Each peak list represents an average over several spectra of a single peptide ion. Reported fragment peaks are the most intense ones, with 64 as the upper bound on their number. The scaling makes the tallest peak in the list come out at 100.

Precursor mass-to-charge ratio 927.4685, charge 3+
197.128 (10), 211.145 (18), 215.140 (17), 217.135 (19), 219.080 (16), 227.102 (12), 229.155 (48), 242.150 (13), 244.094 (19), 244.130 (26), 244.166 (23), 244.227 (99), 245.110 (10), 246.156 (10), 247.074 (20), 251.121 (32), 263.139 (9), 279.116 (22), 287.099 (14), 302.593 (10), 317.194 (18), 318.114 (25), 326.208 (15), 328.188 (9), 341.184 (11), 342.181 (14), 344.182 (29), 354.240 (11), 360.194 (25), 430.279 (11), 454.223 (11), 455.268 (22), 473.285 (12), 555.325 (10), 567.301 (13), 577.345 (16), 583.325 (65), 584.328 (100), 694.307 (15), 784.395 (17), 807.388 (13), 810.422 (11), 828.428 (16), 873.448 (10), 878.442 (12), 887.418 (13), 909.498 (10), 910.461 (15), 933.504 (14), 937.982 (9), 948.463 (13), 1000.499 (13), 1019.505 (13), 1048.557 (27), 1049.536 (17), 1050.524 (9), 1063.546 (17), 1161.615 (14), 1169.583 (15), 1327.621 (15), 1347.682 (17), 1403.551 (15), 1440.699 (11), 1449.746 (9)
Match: DM(ox)ALEDVLIIT(hexnac)GELDENLFLAAR [highly likely]
PTMs: oxidation on M2 and an N-acetylhexosamine on T11
Calculated mass: 2779.3837 Da
Matched intensity: 10%
Bond coverage: 8 of 22
Protein: Large ribosomal subunit protein uL4 (rplD, P60723)
Species: Escherichia coli
Order not shown by the fragments: D1-T11, G12-E13, E16-L18, A22-R23
Peak annotations: 1048.557 [y9]; 317.194 [y3]; 1347.682 [y12]; 577.345 [y5]; 933.504 [y8]; 1161.615 [y10]; 430.279 [y4]; 246.156 [y2]

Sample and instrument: The sample analysed here came from Escherichia coli. Fragmentation = HCD.